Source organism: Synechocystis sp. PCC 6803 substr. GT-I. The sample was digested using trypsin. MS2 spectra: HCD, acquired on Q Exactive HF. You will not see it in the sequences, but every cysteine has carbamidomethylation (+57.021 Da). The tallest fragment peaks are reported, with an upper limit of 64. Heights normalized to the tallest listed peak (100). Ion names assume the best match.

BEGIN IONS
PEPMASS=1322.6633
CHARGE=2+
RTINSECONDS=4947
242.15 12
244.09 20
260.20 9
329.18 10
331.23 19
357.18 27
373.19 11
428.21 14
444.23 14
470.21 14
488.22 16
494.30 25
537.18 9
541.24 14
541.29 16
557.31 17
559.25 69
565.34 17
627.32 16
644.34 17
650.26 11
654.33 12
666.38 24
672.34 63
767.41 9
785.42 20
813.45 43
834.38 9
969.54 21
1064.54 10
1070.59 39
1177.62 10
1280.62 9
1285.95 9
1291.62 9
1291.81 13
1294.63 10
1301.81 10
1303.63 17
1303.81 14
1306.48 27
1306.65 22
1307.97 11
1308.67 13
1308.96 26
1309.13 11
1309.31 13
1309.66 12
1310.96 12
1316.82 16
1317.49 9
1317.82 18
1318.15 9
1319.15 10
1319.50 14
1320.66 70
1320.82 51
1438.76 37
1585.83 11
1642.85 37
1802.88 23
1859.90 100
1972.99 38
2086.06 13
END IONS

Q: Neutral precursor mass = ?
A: 2643.312 Da, which is the difference m/z − 1.00728 multiplied by 2.

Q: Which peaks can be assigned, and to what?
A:
y18: 1859.90
b6: 559.25
b7: 672.34
y7: 813.45
y10: 1070.59
y19: 1972.99
y16: 1642.85
y14: 1438.76
b4: 357.18
y4: 494.30
y6: 666.38
y17: 1802.88
y9: 969.54
b3: 244.09
b8: 785.42
y3: 331.23
a7: 644.34
y5: 565.34
b5: 488.22
int(LLGC): 444.23
b5-H2O: 470.21
b6-H2O: 541.24
y20: 2086.06
b7-H2O: 654.33
int(AGL): 242.15
y15: 1585.83
int(AGLM): 373.19
a4: 329.18
b8-H2O: 767.41
y2: 260.20

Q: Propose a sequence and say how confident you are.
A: DAGLMALLGCGFDPGVTGVFTAYALK [99%]

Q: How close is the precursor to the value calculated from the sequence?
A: Calculation gives m/z 1322.6611, hence an error of +1.7 ppm.